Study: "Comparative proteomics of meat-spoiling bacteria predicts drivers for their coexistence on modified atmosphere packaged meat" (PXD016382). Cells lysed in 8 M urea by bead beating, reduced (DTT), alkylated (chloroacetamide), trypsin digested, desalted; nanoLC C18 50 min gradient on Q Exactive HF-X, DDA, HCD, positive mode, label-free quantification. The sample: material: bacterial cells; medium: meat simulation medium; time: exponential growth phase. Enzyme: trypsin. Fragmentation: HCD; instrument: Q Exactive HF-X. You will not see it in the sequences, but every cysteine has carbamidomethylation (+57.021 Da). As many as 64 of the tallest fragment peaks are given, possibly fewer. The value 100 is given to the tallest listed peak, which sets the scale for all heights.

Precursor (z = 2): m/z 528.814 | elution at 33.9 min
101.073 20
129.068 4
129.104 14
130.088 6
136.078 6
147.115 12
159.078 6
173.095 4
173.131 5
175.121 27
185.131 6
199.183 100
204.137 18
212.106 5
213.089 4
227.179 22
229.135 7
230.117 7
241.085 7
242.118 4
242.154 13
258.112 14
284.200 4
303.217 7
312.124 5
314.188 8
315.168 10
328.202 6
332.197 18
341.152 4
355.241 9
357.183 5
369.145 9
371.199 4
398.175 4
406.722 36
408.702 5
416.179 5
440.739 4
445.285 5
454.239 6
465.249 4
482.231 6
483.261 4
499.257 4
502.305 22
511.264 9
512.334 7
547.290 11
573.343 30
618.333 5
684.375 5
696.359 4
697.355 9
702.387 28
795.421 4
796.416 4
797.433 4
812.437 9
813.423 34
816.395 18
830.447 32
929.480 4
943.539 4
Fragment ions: 199.183 -> a2, 406.722 -> y8-H2O++, 813.423 -> y8-NH3, 830.447 -> y8, 573.343 -> y6, 702.387 -> y7, 502.305 -> y5, 227.179 -> b2, 101.073 -> Q immonium, 332.197 -> y3, 204.137 -> y2, 129.104 -> y1-H2O, 258.112 -> int. QE, 242.154 -> int. IQ, 147.115 -> y1, 315.168 -> y3-NH3, 812.437 -> y8-H2O, 355.241 -> b3, 314.188 -> y3-H2O, 230.117 -> int. QE-CO, 130.088 -> y1-NH3, 684.375 -> y7-H2O, 445.285 -> y4, 129.068 -> int. AG, 371.199 -> int. IQE, 943.539 -> y9
Ranked matches: {"LIQEAGLQGK": 0.99}
Mods: none
Elemental formula: C46H81N13O15
Theoretical neutral mass: 1055.5975 Da
Backbone bonds with an ion: 9 of 9